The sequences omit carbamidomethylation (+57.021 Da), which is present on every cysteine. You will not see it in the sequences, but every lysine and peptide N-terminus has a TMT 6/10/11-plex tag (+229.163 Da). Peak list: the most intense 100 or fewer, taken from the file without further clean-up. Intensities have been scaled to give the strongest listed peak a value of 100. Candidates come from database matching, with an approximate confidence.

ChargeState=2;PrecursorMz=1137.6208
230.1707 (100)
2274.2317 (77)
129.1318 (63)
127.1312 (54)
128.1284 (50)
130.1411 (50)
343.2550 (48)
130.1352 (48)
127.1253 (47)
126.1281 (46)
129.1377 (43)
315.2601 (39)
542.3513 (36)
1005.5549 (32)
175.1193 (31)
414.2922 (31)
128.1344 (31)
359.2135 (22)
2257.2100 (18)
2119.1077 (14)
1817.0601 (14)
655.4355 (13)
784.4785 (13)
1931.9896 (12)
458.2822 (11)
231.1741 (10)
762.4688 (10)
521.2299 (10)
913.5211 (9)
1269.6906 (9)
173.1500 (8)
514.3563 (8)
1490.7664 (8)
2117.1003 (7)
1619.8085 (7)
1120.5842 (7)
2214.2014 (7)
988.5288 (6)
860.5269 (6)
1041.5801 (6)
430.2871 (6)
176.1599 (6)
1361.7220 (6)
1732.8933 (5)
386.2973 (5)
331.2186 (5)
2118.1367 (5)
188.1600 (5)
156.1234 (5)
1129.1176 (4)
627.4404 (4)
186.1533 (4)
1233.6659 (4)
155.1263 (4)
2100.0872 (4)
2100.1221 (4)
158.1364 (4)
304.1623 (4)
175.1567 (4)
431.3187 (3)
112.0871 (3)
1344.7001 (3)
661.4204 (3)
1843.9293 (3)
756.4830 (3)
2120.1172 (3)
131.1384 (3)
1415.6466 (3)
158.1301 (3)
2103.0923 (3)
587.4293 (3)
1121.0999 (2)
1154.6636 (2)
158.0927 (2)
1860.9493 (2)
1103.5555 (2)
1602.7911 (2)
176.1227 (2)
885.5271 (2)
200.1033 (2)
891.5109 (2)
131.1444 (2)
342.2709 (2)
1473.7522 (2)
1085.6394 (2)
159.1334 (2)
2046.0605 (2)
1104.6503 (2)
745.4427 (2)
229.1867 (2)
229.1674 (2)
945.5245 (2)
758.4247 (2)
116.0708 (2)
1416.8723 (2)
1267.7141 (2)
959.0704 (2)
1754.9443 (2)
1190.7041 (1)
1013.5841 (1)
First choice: IAQLEEQLDNETKER (99%)
Mass error: +0.1 ppm
Explained intensity: 83%
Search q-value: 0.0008
Protein: Myosin-9 (MYH9, P35579)
Location: 1816-1830
Taxon: Homo sapiens
Peak identities: 175.1193 y(1), 304.1623 y(2), 661.4204 y(3), 762.4688 y(4), 891.5109 y(5), 1005.5549 y(6), 1120.5842 y(7), 1233.6659 y(8), 1361.7220 y(9), 1490.7664 y(10), 1619.8085 y(11), 1732.8933 y(12), 1860.9493 y(13), 1931.9896 y(14), 343.2550 b(1), 414.2922 b(2), 542.3513 b(3), 655.4355 b(4), 784.4785 b(5), 913.5211 b(6), 1041.5801 b(7), 1154.6636 b(8), 1269.6906 b(9), 2100.1221 b(14), 158.0927 y(1)-NH3, 745.4427 y(4)-NH3, 988.5288 y(6)-NH3, 1103.5555 y(7)-NH3, 1344.7001 y(9)-NH3, 1473.7522 y(10)-NH3, 1602.7911 y(11)-NH3, 1843.9293 y(13)-NH3, 315.2601 a(1), 386.2973 a(2), 514.3563 a(3), 627.4404 a(4), 756.4830 a(5), 885.5271 a(6), 1013.5841 a(7), 1129.1176 parent-NH3^2, 2274.2317 parent, 200.1033 internal AQ, 112.0871 imm(R-NH3), 230.1707 whole tag, 126.1281 tag reporter, 127.1253 tag reporter, 127.1312 tag reporter, 128.1284 tag reporter, 128.1344 tag reporter, 129.1318 tag reporter, 129.1377 tag reporter, 130.1352 tag reporter, 130.1411 tag reporter, 131.1384 tag reporter, 131.1444 tag reporter, 176.1227 y(1) isotope, 231.1741 whole tag isotope

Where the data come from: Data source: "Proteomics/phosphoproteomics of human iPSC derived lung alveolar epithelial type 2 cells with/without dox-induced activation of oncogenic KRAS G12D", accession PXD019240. The material is from Homo sapiens. Sample conditions: strain: iPSC line with NKX2-1 GFP and SFTPC tdTomato reporters; material: iPSC-derived alveolar epithelial type 2 cells; genotype: doxycycline-inducible KRAS G12D in AAVS1; extract: whole proteome; tmt mix: doxycycline vs vehicle. The proteins underwent trypsin digestion. MS/MS acquired on Q Exactive HF-X. Fragment m/z values are singly charged equivalents where a charge could be assigned, and as recorded otherwise.